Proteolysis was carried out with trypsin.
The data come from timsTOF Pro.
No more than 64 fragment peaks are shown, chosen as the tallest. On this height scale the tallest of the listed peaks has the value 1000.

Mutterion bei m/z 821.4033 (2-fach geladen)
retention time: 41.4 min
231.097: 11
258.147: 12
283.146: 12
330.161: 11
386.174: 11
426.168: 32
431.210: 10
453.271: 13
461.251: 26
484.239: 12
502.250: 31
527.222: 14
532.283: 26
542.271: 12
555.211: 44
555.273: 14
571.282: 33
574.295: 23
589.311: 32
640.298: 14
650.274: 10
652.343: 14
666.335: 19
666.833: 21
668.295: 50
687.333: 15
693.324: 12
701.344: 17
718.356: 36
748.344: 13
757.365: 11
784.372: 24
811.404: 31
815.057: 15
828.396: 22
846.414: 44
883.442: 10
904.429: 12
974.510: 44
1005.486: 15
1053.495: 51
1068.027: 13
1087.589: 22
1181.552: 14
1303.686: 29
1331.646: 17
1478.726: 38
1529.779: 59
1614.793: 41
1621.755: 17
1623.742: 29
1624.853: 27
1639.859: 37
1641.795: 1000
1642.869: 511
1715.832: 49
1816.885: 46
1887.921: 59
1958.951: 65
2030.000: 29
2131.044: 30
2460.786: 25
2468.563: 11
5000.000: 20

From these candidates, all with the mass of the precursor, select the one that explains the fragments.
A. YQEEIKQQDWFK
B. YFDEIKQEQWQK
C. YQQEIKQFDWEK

YFDEIKQEQWQK, labeled B.

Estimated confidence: 99%
Identified fragments: y(2)-NH3 = 258.147 | a(2) = 283.146 | b(3) = 426.168 | y(3) = 461.251 | b(4) = 555.211 | y(4) = 589.311 | a(5) = 640.298 | y(10)^2 = 666.335 | y(10)^2 13C = 666.833 | b(5) = 668.295 | y(5) = 718.356 | b(11)^2 = 748.344 | y(6)-H2O = 828.396 | y(6) = 846.414 | y(7) = 974.510 | b(8) = 1053.495 | y(8) = 1087.589 | b(9) = 1181.552 | y(11) = 1478.726 | precursor = 1641.795